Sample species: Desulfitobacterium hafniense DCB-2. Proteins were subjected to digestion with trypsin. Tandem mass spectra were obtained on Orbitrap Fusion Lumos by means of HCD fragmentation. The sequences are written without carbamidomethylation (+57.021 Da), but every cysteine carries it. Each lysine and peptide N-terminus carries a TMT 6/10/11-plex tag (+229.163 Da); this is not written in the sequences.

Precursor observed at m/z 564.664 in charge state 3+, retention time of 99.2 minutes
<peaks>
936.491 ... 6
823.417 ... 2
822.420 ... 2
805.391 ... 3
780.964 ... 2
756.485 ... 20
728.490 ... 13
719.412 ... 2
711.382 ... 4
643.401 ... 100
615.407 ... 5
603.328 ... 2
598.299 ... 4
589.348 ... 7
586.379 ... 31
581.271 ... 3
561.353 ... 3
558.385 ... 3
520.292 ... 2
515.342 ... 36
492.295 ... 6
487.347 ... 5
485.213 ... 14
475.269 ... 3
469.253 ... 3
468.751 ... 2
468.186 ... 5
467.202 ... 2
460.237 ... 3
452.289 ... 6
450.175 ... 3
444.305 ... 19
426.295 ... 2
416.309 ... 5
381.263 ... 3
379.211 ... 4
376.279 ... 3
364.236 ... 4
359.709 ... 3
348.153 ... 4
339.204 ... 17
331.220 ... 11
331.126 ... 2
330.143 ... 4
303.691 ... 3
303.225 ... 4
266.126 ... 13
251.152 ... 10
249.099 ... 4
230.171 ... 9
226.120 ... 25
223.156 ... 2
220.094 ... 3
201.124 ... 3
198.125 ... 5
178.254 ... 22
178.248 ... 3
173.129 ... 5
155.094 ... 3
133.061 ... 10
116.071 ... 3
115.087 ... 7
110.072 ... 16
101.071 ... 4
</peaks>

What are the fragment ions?
y1 at 133.061, y2 at 220.094, y3 at 348.153, y4 at 485.213, y5 at 598.299, y6 at 711.382, y8 at 936.491, y8(2+) at 468.751, b1 at 331.220, b2 at 444.305, b3 at 515.342, b4 at 586.379, b5 at 643.401, b6 at 756.485, y3-18 at 330.143, y3-17 at 331.126, y4-18 at 467.202, y4-17 at 468.186, y5-17 at 581.271, y7-17 at 822.420, y8-17(2+) at 460.237, b2-18 at 426.295, a1 at 303.225, a2 at 416.309, a3 at 487.347, a4 at 558.385, a5 at 615.407, a6 at 728.490, internal-PQ-28 at 198.125, internal-LH-28 at 223.156, internal-PQ at 226.120, internal-LH at 251.152, internal-HQ at 266.126, internal-LPQ at 339.204, internal-ILH at 364.236, internal-LHQ at 379.211, internal-LPQI at 452.289, internal-QILH at 492.295, internal-PQILH at 589.348, imm(Q) at 101.071, imm(H) at 110.072, cleaved tag at 230.171, y8(2+) iso1 at 469.253, y7-17 iso1 at 823.417

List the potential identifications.
TLAAGLPQILHQSN (almost certain, 99%)

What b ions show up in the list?
b1, b2, b3, b4, b5 and b6.

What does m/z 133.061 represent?
Identity of m/z 133.061: y1 - the last residue (N), charge 1+.